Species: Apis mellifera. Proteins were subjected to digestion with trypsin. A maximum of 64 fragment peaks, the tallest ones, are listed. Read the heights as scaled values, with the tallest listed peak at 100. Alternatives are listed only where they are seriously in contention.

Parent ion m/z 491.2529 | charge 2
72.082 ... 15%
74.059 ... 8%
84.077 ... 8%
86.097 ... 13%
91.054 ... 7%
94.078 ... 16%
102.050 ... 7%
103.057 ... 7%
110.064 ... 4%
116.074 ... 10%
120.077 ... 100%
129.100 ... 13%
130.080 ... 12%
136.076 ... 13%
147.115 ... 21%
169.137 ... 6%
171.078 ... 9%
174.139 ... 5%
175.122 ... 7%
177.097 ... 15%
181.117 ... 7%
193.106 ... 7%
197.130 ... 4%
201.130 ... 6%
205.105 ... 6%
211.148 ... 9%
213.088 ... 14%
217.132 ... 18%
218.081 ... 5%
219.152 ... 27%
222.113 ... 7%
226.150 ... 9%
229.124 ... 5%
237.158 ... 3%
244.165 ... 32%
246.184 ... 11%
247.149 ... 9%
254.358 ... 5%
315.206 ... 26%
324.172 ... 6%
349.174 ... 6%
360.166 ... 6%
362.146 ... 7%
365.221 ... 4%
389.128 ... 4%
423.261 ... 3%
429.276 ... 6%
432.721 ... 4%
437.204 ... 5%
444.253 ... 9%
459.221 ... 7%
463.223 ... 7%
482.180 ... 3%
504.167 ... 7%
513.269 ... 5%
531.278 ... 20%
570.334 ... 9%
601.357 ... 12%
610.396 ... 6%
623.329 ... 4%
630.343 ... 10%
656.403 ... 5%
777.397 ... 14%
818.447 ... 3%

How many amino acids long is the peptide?
9 amino acid residues.

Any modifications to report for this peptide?
No, none.

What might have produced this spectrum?
FGFVSEAPK
Confidence in the match: very high, 99%

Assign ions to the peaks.
72.082 immonium V
120.077 a1
129.100 y1-H2O
147.115 y1
177.097 a2
205.105 b2
219.152 int. FV-CO
244.165 y2
247.149 int. FV
315.206 y3
324.172 a3
444.253 y4
463.223 int. FVSE
513.269 y5-H2O
531.278 y5
630.343 y6
777.397 y7

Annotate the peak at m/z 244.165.
You are looking at y2 at m/z 244.165, which corresponds to the last 2 residues (PK), charge 1+.

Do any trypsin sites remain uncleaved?
No.

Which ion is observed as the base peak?
The signal at m/z 120.077 corresponds to a1, namely the first residue (F), charge 1+, minus CO.

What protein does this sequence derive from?
Uncharacterized protein LOC102654206 (102654206, A0A7M7GRQ1), residues 151 to 159.